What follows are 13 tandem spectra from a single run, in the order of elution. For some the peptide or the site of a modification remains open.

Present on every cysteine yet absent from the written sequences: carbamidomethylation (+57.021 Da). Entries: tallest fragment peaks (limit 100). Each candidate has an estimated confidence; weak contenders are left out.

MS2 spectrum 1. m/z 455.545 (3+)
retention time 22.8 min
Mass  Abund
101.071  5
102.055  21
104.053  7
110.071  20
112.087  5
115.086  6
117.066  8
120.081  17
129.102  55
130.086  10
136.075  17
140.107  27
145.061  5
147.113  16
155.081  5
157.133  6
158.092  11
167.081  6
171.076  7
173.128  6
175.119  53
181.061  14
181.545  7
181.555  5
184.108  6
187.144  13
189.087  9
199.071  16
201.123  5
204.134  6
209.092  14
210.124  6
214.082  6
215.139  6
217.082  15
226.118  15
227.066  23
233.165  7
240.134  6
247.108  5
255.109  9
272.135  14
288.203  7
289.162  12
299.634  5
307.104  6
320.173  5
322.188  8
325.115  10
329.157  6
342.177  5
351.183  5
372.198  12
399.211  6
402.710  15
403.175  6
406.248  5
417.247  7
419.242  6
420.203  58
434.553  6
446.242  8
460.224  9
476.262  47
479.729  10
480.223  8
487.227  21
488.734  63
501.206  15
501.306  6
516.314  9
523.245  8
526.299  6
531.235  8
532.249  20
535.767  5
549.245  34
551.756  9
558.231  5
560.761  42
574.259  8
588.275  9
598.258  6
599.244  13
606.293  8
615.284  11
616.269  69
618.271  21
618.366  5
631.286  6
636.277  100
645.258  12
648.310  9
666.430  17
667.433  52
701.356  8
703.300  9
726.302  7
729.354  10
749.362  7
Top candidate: N(deam)TRNEISEMNR
Match confidence: moderate
Other candidates: NTRN(deam)EISEMNR (very low)
Positional isomers that this scan does not fully resolve.
Assignments, assuming the first: immonium E at 102.055, immonium M at 104.053, immonium R-NH3 at 112.087, y1-NH3 at 158.092, y1 at 175.119, a2 at 189.087, b2-H2O at 199.071, b2 at 217.082, y2-NH3 at 272.135, y2 at 289.162, b5-H2O++ at 299.634, internal TRN at 372.198, y3-NH3 at 403.175, y3 at 420.203, b4 at 487.227, y4-H2O at 531.235, y4 at 549.245, a5 at 588.275, b5-H2O at 598.258, b5-NH3 at 599.244, b5 at 616.269, y5-H2O at 618.271, y5 at 636.277, a6 at 701.356, b6 at 729.354, y6 at 749.362

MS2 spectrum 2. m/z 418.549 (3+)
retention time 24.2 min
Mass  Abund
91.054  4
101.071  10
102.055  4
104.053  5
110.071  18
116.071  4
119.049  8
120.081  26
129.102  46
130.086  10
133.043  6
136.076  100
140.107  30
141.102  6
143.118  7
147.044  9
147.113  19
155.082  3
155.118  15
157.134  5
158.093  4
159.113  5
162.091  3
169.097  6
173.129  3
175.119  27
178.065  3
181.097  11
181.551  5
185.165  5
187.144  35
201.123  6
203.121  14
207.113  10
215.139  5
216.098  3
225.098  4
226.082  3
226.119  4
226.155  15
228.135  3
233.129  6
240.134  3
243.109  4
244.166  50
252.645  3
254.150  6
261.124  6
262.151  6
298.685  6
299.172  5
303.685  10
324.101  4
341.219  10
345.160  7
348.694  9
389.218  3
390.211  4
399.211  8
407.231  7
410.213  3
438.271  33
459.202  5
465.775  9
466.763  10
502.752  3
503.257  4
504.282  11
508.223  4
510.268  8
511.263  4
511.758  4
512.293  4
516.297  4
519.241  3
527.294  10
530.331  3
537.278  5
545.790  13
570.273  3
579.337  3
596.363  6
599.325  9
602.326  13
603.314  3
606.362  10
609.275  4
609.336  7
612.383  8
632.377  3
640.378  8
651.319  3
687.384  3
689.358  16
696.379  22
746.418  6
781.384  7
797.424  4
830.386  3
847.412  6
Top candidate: YCK(prop)NKPYPK
Match confidence: high
Assignments: y1-H2O at 129.102, y1-NH3 at 130.086, immonium C(cam) at 133.043, immonium Y at 136.076, y1 at 147.113, y2-H2O at 226.155, y2 at 244.166, y4++ at 252.645, b2 at 324.101, y3-H2O at 389.218, y3 at 407.231, internal CK(prop)N at 459.202, y7++ at 465.775, y4 at 504.282, b3 at 508.223, y8-NH3++ at 537.278, y8++ at 545.790, y5 at 632.377, y6 at 746.418, b6-NH3 at 830.386, b6 at 847.412

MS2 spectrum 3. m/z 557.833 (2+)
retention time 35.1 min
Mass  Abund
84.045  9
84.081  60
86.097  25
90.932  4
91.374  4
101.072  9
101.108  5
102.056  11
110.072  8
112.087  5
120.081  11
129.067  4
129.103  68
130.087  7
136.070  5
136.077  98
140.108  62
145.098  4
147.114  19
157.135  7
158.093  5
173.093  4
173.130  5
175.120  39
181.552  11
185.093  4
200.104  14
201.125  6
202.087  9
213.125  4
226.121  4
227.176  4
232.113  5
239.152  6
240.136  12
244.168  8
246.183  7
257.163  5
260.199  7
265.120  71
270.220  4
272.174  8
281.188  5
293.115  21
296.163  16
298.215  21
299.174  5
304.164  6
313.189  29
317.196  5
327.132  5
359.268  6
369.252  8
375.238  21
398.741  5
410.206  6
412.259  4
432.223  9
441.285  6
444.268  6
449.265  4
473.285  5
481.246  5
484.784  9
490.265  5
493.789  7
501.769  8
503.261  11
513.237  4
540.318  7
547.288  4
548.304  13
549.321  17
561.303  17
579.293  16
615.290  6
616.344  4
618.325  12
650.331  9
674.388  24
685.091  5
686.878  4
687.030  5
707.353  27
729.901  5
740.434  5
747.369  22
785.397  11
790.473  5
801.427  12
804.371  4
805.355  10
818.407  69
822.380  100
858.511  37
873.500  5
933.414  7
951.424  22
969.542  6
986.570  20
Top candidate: KQK(prop)LADSLR
Match confidence: high
Assignments: immonium Q-NH3 at 84.045, immonium K-NH3 at 84.081, immonium L/I at 86.097, immonium Q at 101.072, a1 at 101.108, immonium R-NH3 at 112.087, y1-NH3 at 158.093, y1 at 175.120, b2-H2O at 239.152, b2-NH3 at 240.136, b2 at 257.163, y3 at 375.238, b3 at 441.285, y8-H2O++ at 484.784, y4 at 490.265, y8++ at 493.789, p-NH3++ at 549.321, y5 at 561.303, y6 at 674.388, b6 at 740.434, y7 at 858.511, y8-NH3 at 969.542, y8 at 986.570

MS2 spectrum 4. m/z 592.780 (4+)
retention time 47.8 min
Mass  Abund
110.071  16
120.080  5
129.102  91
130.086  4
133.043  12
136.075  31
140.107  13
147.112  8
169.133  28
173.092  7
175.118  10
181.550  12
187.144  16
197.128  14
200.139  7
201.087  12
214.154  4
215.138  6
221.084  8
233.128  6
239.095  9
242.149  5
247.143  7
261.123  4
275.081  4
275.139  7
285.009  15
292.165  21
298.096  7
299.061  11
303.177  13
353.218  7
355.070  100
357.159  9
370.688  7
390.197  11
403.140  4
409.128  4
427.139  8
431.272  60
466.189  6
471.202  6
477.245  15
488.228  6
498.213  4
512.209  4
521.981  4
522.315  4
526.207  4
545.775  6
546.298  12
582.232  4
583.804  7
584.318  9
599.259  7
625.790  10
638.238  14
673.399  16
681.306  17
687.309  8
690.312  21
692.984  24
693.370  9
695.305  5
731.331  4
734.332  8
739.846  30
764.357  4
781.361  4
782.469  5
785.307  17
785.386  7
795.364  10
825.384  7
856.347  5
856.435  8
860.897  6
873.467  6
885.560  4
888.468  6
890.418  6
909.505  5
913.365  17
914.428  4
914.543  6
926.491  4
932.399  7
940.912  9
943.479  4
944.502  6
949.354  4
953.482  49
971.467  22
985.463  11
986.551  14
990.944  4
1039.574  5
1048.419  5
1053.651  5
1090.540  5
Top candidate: YKPVCNQVECHPYFN(deam)QRK
Match confidence: very high
Assignments: immonium H at 110.071, immonium F at 120.080, y1-H2O at 129.102, y1-NH3 at 130.086, immonium C(cam) at 133.043, immonium Y at 136.075, y1 at 147.112, b2-NH3 at 275.139, b2 at 292.165, internal PVC at 357.159, internal CNQ at 403.140, internal ECH-H2O at 409.128, internal ECH at 427.139, y3 at 431.272, internal PVCN at 471.202, y7++ at 477.245, internal VECH at 526.207, y8++ at 545.775, y4 at 546.298, internal PVCNQ at 599.259, y9++ at 625.790, y10-H2O++ at 681.306, y10++ at 690.312, y16+++ at 692.984, y5 at 693.370, y11-NH3++ at 731.331, y11++ at 739.846, y12-NH3++ at 795.364, y6 at 856.435, y13++ at 860.897, b7 at 890.418, y14-NH3++ at 932.399, y14++ at 940.912, y7 at 953.482, y8 at 1090.540

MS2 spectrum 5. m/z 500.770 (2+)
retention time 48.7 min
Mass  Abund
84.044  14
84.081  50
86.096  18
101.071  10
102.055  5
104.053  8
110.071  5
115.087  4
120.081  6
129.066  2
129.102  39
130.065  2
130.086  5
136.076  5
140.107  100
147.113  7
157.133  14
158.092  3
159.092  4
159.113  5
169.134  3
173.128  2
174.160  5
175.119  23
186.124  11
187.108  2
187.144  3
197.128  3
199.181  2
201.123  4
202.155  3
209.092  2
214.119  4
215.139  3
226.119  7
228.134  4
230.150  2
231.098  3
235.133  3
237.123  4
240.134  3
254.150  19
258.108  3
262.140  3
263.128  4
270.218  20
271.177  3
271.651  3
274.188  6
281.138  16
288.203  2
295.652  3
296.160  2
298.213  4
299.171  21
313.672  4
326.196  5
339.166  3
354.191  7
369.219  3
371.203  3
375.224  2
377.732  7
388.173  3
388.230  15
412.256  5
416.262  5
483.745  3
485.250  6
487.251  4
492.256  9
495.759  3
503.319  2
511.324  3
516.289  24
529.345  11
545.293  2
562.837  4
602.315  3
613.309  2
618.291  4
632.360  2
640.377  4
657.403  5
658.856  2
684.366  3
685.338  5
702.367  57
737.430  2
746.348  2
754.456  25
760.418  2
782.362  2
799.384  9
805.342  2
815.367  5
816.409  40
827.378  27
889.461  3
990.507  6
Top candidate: K(prop)NWQNVR
Match confidence: high
Assignments: immonium Q-NH3 at 84.044, immonium Q at 101.071, a1 at 157.133, y1-NH3 at 158.092, immonium W at 159.092, y1 at 175.119, a2 at 271.177, y2 at 274.188, b2 at 299.171, y3-NH3 at 371.203, y3 at 388.230, b3 at 485.250, p-NH3++ at 492.256, y4 at 516.289, b4 at 613.309, y5-NH3 at 685.338, y5 at 702.367, y6-NH3 at 799.384, y6 at 816.409

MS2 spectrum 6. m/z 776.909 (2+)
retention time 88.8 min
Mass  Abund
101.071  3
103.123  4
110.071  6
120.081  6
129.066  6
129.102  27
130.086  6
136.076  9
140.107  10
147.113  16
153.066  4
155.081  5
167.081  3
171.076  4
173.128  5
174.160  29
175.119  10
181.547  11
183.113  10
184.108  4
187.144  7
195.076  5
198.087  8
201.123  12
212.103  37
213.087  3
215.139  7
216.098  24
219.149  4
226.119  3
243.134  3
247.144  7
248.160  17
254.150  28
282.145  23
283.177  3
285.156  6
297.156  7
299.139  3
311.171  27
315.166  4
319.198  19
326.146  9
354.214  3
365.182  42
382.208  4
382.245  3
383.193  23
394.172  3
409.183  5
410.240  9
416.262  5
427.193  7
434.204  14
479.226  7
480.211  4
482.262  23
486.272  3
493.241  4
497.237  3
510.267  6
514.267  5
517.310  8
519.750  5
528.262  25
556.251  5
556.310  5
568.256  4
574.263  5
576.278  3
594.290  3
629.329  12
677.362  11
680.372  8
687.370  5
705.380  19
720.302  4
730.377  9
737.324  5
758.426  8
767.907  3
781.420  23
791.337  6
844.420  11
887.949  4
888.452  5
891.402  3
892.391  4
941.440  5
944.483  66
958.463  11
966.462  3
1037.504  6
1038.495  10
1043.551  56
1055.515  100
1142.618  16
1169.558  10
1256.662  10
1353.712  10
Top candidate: GAAPNVVYTYTGK(prop)R
Match confidence: high
Assignments: a2 at 101.071, b2 at 129.066, immonium Y at 136.076, y1 at 175.119, b4 at 297.156, internal PNV at 311.171, internal APNV at 382.208, b5-NH3 at 394.172, internal PNVV at 410.240, y3 at 416.262, b6-NH3 at 493.241, b6 at 510.267, y4 at 517.310, y11++ at 677.362, y5 at 680.372, p-H2O++ at 767.907, y6 at 781.420, y7 at 944.483, y8 at 1043.551, y9 at 1142.618, y10 at 1256.662, y11 at 1353.712

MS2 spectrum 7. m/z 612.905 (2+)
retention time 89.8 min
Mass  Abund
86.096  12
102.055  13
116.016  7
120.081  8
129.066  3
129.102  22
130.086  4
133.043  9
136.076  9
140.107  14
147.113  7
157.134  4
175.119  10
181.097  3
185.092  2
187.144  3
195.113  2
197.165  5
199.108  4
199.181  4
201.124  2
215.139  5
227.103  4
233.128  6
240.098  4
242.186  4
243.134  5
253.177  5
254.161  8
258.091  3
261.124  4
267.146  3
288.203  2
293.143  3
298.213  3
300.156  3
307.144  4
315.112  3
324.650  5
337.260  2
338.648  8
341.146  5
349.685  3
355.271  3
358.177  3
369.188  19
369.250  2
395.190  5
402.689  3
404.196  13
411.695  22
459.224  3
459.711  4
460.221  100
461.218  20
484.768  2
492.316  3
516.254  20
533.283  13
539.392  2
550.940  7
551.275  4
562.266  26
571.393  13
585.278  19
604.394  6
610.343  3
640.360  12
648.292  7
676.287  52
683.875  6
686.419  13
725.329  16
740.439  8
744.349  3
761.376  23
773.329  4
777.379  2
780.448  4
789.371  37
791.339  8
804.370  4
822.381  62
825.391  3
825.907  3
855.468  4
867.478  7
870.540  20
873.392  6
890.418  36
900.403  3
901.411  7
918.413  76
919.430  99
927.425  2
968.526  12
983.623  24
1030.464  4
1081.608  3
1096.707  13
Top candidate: KLIK(prop)DGLIIR
Match confidence: low
Assignments: immonium L/I at 86.096, y1 at 175.119, b2 at 242.186, y2 at 288.203, b3-H2O at 337.260, b3 at 355.271, y8++ at 492.316, b4 at 539.392, y5 at 571.393, p-NH3++ at 604.394, y6 at 686.419, y7 at 870.540, y8 at 983.623, y9 at 1096.707

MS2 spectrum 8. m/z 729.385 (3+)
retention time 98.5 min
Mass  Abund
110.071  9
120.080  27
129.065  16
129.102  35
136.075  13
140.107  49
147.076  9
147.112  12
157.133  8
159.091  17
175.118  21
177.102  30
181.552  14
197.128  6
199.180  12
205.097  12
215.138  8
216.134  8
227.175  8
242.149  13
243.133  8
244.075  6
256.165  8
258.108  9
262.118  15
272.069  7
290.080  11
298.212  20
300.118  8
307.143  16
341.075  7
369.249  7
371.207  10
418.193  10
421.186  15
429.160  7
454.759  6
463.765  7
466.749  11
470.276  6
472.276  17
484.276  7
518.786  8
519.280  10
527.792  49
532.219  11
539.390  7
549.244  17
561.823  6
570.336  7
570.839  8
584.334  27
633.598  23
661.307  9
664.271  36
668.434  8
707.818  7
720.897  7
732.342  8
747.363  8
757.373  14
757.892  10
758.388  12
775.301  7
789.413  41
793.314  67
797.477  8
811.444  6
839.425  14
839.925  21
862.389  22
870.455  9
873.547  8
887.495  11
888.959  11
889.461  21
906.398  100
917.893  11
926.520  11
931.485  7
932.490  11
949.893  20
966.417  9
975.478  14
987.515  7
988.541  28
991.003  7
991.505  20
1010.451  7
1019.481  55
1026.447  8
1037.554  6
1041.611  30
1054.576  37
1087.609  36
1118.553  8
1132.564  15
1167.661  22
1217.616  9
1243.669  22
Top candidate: LK(prop)KLEEEQIILEDQNCK
Match confidence: high
Assignments: y1-H2O at 129.102, y1 at 147.112, b2 at 298.212, y2 at 307.143, y3 at 421.186, b7-H2O++ at 454.759, b7++ at 463.765, internal EQII at 484.276, b8-H2O++ at 518.786, b8-NH3++ at 519.280, b8++ at 527.792, y4-NH3 at 532.219, b4 at 539.390, y4 at 549.244, b9++ at 584.334, y5 at 664.271, b5 at 668.434, y6-H2O at 775.301, y6 at 793.314, b6 at 797.477, y7 at 906.398, b7 at 926.520, y8 at 1019.481, b8-NH3 at 1037.554, b8 at 1054.576, y9 at 1132.564, b9 at 1167.661

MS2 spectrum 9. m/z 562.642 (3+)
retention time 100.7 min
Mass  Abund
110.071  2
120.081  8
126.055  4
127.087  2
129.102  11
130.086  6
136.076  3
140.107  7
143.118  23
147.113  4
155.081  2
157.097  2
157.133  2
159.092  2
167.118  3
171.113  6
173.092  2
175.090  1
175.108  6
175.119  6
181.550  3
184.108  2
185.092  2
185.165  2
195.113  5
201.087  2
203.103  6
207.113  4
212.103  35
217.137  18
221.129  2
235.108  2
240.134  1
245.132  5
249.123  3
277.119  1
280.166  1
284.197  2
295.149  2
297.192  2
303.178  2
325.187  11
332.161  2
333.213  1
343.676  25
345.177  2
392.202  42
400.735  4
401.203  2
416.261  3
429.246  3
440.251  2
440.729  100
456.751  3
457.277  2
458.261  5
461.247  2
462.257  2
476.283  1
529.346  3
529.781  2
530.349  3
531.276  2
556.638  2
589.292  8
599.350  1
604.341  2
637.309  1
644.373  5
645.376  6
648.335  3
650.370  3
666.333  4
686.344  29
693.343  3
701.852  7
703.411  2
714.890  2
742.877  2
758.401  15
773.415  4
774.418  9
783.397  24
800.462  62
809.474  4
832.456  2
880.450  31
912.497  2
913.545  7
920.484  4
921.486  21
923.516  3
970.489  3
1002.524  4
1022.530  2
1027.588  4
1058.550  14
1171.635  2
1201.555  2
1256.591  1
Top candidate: GLSEKLPEK(prop)WESVK
Match confidence: low
Assignments: y1-H2O at 129.102, y1-NH3 at 130.086, a2 at 143.118, y1 at 147.113, immonium W at 159.092, b2 at 171.113, b3-H2O at 240.134, y3 at 333.213, y4 at 462.257, y8++ at 529.781, p-H2O+++ at 556.638, y5 at 648.335, y10++ at 650.370, y11++ at 714.890, y12++ at 758.401, y6 at 832.456, y8 at 1058.550, y9 at 1171.635

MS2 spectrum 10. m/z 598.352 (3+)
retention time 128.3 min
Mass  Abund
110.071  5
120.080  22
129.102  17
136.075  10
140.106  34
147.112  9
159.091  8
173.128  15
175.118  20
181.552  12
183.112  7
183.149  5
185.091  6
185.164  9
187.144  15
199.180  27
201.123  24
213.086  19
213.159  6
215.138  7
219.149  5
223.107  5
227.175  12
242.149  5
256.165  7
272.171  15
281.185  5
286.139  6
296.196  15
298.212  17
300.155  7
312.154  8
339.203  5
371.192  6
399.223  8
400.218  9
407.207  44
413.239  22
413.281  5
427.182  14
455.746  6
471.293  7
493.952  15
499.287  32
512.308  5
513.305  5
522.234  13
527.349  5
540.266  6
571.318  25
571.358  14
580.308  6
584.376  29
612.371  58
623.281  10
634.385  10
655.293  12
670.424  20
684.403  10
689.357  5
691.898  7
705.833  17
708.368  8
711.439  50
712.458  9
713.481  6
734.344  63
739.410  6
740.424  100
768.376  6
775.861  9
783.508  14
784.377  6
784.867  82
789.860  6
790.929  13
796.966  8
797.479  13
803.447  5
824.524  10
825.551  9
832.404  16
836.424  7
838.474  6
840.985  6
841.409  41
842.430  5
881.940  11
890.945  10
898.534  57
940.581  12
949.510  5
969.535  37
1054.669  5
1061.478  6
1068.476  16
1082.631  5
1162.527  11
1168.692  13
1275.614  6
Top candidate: ISIPDVDLDLKGPK(prop)VK
Match confidence: high
Assignments: y1-H2O at 129.102, y1 at 147.112, a2 at 173.128, b2-H2O at 183.112, b2 at 201.123, b3-H2O at 296.196, y7++ at 413.281, y13+++ at 493.952, y4 at 527.349, y5 at 584.376, y11++ at 634.385, y12++ at 691.898, y13++ at 740.424, y14++ at 796.966, y7 at 825.551, y8 at 940.581, y10 at 1168.692

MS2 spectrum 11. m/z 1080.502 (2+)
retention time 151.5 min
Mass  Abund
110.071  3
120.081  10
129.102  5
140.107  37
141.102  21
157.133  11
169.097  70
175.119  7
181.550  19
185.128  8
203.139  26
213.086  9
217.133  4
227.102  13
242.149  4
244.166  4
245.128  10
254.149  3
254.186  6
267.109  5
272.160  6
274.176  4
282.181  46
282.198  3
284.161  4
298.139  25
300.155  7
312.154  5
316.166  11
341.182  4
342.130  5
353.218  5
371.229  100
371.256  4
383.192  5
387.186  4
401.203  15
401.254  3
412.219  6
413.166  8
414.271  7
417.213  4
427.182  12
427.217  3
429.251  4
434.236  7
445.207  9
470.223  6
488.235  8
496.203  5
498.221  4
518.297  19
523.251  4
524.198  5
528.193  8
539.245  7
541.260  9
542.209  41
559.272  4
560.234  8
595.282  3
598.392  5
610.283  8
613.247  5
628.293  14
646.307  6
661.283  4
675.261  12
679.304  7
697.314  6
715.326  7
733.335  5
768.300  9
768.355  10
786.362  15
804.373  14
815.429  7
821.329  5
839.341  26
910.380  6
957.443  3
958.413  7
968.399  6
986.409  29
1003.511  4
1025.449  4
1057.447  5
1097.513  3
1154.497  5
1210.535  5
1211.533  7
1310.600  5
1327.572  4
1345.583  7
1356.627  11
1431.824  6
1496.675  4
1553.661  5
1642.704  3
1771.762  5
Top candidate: TDK(prop)SSASAPDVDDPEAFPALA
Match confidence: high
Assignments: immonium F at 120.081, y2-H2O at 185.128, y2 at 203.139, y3 at 274.176, internal PAL at 282.181, internal PEA at 298.139, internal PDV at 312.154, internal AFP at 316.166, internal DPE at 342.130, y4-H2O at 353.218, y4 at 371.229, b3-H2O at 383.192, internal DK(prop)S at 387.186, b3 at 401.203, internal DPEA at 413.166, internal PDVD at 427.182, internal FPAL at 429.251, internal PEAF at 445.207, b4-H2O at 470.223, b4 at 488.235, y5 at 518.297, internal PDVDD at 542.209, b6-H2O at 628.293, b6 at 646.307, b7-H2O at 715.326, b7 at 733.335, b8-H2O at 786.362, b8 at 804.373, y8 at 815.429, b11-H2O at 1097.513, b13-H2O at 1327.572, b13 at 1345.583, y13 at 1356.627, b15-H2O at 1553.661, b16 at 1642.704, b17-H2O at 1771.762

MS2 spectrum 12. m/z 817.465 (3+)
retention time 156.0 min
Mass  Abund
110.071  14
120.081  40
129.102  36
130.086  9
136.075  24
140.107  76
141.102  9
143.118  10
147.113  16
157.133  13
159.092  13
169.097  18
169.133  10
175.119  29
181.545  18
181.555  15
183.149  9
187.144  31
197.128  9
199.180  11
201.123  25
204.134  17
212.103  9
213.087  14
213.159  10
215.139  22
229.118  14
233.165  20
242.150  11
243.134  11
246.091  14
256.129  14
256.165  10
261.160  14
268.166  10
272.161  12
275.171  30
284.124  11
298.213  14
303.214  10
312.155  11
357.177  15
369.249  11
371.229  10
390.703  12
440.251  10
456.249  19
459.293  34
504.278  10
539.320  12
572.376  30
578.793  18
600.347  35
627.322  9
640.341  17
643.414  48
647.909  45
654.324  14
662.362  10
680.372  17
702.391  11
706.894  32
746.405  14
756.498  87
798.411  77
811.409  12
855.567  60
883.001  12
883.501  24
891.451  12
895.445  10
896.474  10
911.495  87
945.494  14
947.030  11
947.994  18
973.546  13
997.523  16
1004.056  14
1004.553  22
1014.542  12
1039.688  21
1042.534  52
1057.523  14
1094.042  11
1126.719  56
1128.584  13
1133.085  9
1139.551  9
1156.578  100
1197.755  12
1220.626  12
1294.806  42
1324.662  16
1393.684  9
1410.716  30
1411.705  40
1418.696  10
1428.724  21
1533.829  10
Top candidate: RPISADSAIMNPASK(prop)VIALK(prop)AGK
Match confidence: high
Assignments: y1-H2O at 129.102, y1-NH3 at 130.086, internal PA-CO at 141.102, y1 at 147.113, internal PA at 169.097, b3-H2O++ at 175.119, internal IS at 201.123, y2 at 204.134, internal NP at 212.103, internal VI at 213.159, internal MN at 246.091, internal PAS at 256.129, internal K(prop)A at 256.165, internal SK(prop) at 272.161, y3 at 275.171, internal LK(prop) at 298.213, internal ALK(prop) at 369.249, internal SK(prop)V at 371.229, b8-H2O++ at 390.703, internal PASK(prop) at 440.251, b9++ at 456.249, y4 at 459.293, internal PASK(prop)V at 539.320, y5 at 572.376, b11++ at 578.793, b12++ at 627.322, b6 at 640.341, y6 at 643.414, y12++ at 647.909, b13-NH3++ at 654.324, y7 at 756.498, b8 at 798.411, y8 at 855.567, a9 at 883.501, b9 at 911.495, a10 at 1014.542, y9 at 1039.688, b10 at 1042.534, y10 at 1126.719, a11 at 1128.584, b11-NH3 at 1139.551, b11 at 1156.578, y11 at 1197.755, y12 at 1294.806, b13 at 1324.662, b14-H2O at 1393.684, b14 at 1411.705

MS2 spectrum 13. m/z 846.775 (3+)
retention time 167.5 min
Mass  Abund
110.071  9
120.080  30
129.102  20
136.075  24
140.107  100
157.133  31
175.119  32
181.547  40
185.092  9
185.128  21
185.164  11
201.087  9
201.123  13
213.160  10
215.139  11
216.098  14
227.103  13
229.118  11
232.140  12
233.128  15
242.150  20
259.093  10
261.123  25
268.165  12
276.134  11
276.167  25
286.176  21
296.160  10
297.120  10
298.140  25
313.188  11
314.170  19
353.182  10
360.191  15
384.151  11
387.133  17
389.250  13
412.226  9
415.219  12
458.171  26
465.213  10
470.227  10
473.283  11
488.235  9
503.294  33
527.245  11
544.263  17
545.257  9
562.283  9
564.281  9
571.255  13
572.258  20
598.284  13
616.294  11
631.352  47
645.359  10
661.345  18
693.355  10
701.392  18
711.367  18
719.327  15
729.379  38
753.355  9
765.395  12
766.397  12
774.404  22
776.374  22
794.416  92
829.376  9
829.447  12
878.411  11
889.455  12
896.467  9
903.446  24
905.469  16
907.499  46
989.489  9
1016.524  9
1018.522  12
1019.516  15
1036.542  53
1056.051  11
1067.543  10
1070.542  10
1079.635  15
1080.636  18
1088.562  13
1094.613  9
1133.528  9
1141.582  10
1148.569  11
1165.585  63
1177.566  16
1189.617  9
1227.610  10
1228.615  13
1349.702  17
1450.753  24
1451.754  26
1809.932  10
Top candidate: ALSSEGK(prop)PYVTK(prop)EELYQNLTR
Match confidence: high
Assignments: immonium Y at 136.075, a2 at 157.133, y1 at 175.119, b2 at 185.128, internal LS at 201.123, internal LT at 215.139, internal PY-CO at 233.128, internal GK(prop) at 242.150, internal EE at 259.093, internal PY at 261.123, internal TK(prop)-H2O at 268.165, y2 at 276.167, internal TK(prop) at 286.176, internal K(prop)E-H2O at 296.160, internal K(prop)E at 314.170, internal PYV at 360.191, y3 at 389.250, internal TK(prop)E at 415.219, b5-H2O at 470.227, b5 at 488.235, y4 at 503.294, b6-H2O at 527.245, internal TK(prop)EE at 544.263, b6 at 545.257, y5 at 631.352, internal PYVTK(prop) at 645.359, b7-H2O at 711.367, b7 at 729.379, internal PYVTK(prop)E at 774.404, y6 at 794.416, y14-H2O++ at 896.467, y14++ at 905.469, y7 at 907.499, b9 at 989.489, b17++ at 1018.522, y8-NH3 at 1019.516, y8 at 1036.542, b10-H2O at 1070.542, b10 at 1088.562, y9 at 1165.585, b11 at 1189.617, y10 at 1349.702, y11 at 1450.753, y11 iso1 at 1451.754, y14 at 1809.932

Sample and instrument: The study covers Escherichia coli and Homo sapiens. The study tests whether pre-fixing cells with 4% formaldehyde, optionally followed by Triton X-100 permeabilization, preserves cell structure and improves in situ protein labeling and crosslinking for crosslinking mass spectrometry. These runs are monovalent NHS-ester labeling experiments in A549 lung carcinoma cells, comparing live cells with formaldehyde-fixed and fixed plus permeabilized cells, to measure the percent of the proteome labeled. Proteolysis was carried out with trypsin. The peptide ions were fragmented by HCD; the mass spectrometer was Orbitrap Eclipse.